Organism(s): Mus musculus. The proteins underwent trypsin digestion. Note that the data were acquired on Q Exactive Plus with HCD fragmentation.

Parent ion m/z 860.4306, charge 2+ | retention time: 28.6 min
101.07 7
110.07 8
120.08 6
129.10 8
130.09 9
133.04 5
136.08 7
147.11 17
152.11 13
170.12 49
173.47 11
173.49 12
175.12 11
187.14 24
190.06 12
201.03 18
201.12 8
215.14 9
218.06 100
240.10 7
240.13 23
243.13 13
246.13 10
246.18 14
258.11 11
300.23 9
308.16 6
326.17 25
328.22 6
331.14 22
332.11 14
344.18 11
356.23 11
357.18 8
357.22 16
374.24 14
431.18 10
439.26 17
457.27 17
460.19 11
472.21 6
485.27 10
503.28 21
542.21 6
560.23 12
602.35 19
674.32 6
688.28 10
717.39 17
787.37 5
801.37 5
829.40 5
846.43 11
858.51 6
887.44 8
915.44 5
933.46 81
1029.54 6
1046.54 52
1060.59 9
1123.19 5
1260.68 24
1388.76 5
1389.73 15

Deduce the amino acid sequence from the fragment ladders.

From precursor m/z 860.4306 and charge 2+, the neutral mass comes to 1718.847 Da.

y ions in order from the C-terminus, measured from water plus a proton (19.018):
y1 147.11: +128.09 = K
y2 246.18: +99.07 = V
y3 374.24: +128.06 = Q
y4 503.28: +129.04 = E
y5 602.35: +99.07 = V
y6 717.39: +115.04 = D
y7 846.43: +129.04 = E
y8 933.46: +87.03 = S
y9 1046.54: +113.08 = L/I
y? 1260.68: +214.14 = a gap that fits L/I + T (order open)
y? 1389.73: +129.05 = E
From the end of the y ladder to the whole peptide (MH+): 330.12 = residues not identified by this step

b series from the N-terminal end, starting value H+ (1.007):
b2 218.06: +217.05 = a gap that fits C(+57.02) + G (order open)
b3 331.14: +113.08 = L/I
b4 460.19: +129.05 = E
b? 674.32: +214.13 = a gap that fits L/I + T (order open)

Partial sequence: <217.05>LE<214.13>LSEDVEQVK. Leu and Ile weigh the same, so both are written L.

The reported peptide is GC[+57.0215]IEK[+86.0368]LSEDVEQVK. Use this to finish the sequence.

Gap 217.05 -> GC[+57.0215] (217.052)
Gap 214.13 -> K[+86.0368] (214.132)
Total: 1718.840 Da calculated, 1718.847 Da from the precursor.

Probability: 90%
Peak assignments: 218.06 = b2; 933.46 = y8; 1046.54 = y9; 326.17 = int. EK[+86.0368]-H2O; 1260.68 = y10; 331.14 = b3; 503.28 = y4; 602.35 = y5; 457.27 = int. IEK[+86.0368]; 717.39 = y6; 439.26 = int. IEK[+86.0368]-H2O; 147.11 = y1; 357.22 = y3-NH3; 1389.73 = y11; 332.11 = int. SED; 246.18 = y2; 374.24 = y3; 243.13 = int. IE; 190.06 = a2; 344.18 = int. EK[+86.0368]; 460.19 = b4; 846.43 = y7; 356.23 = y3-H2O; 258.11 = int. EQ; 431.18 = int. SEDV; 485.27 = y4-H2O; 215.14 = int. IE-CO; 130.09 = y1-NH3; 300.23 = int. K[+86.0368]L-CO; 201.12 = int. LS; 357.18 = int. VEQ; 129.10 = y1-H2O; 101.07 = imm. Q; 240.10 = int. EQ-H2O; 674.32 = b5; 472.21 = int. DVEQ; 328.22 = int. K[+86.0368]L; 133.04 = imm. C(cam); 787.37 = b13^2; 829.40 = y7-NH3; 915.44 = y8-H2O